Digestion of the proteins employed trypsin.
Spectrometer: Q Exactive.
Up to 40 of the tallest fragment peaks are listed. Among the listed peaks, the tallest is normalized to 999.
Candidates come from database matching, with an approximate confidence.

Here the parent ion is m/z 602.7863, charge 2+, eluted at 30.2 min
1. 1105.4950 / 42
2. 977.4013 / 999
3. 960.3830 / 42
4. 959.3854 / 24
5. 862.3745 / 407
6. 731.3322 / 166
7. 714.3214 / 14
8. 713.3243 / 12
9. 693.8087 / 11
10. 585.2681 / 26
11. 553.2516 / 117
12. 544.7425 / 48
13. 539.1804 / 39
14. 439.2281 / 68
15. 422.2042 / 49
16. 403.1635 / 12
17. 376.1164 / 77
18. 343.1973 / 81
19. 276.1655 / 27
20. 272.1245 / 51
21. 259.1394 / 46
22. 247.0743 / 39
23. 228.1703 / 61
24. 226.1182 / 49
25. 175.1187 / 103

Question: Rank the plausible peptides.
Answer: VKDMEYYTR
ID confidence: 99%

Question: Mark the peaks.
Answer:
175.1187	y1
276.1655	y2
439.2281	y3
731.3322	y5
862.3745	y6
977.4013	y7
1105.4950	y8
553.2516	y8++
228.1703	b2
343.1973	b3
259.1394	y2-NH3
422.2042	y3-NH3
713.3243	y5-H2O
959.3854	y7-H2O
960.3830	y7-NH3
544.7425	y8-NH3++
585.2681	b5-H2O
247.0743	int(DM)
376.1164	int(DME)
539.1804	int(DMEY)

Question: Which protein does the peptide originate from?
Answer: EGF-like domain-containing protein (LOC106606371, A0A1S3S0Q1), residues 22 to 30.

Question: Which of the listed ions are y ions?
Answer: y1, y2, y3, y5, y6, y7 and y8.

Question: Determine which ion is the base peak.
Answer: m/z 977.4013 is y7: the last 7 residues (DMEYYTR), charge 1+.